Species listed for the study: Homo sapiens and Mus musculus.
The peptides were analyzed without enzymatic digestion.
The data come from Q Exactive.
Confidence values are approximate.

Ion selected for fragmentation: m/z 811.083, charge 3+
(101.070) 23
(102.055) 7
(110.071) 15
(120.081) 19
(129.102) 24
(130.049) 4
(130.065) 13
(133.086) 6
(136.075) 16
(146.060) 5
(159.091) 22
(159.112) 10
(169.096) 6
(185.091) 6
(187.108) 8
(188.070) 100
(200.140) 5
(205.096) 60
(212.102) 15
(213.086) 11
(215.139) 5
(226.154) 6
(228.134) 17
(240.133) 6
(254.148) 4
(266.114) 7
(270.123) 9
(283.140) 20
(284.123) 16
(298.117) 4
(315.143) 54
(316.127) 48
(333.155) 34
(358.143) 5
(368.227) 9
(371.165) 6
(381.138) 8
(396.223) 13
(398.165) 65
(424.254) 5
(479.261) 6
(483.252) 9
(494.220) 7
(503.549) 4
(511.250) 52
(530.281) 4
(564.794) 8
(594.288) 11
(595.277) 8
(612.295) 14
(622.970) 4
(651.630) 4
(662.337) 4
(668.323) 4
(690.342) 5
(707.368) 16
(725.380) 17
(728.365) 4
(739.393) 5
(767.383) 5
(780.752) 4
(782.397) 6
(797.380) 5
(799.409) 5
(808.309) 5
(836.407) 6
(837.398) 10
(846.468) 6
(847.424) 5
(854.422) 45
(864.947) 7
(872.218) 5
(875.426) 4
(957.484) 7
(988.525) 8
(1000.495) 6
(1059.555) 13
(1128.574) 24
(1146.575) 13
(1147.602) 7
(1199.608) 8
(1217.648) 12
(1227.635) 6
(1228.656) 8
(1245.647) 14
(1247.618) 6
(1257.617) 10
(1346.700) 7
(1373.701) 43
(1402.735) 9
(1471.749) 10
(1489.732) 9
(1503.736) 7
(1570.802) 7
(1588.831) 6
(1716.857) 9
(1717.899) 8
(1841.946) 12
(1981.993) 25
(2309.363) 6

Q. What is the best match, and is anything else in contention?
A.
- DPANITLEPMEIRTFLASVQW	99%

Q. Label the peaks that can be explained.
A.
398.165	b4
205.096	y1
315.143	y2-H2O
511.250	b5
316.127	y2-NH3
854.422	b8
333.155	y2
1981.993	b18-H2O
101.070	immonium Q
159.091	immonium W
283.140	int(PAN)
120.081	immonium F
725.380	b7
228.134	int(NI)
707.368	b7-H2O
284.123	b3
612.295	b6
396.223	int(PANI)
1841.946	b16
213.086	b2
594.288	b6-H2O
837.398	b8-NH3
159.112	int(SV-CO)
483.252	a5
595.277	b6-NH3
187.108	int(SV)
381.138	b4-NH3
494.220	b5-NH3
266.114	b3-H2O
102.055	immonium E
169.096	int(PA)
782.397	b14-H2O(2+)
836.407	b8-H2O
185.091	a2
1000.495	b18(2+)
215.139	int(IT)
358.143	int(EPM)
200.140	int(NI-CO)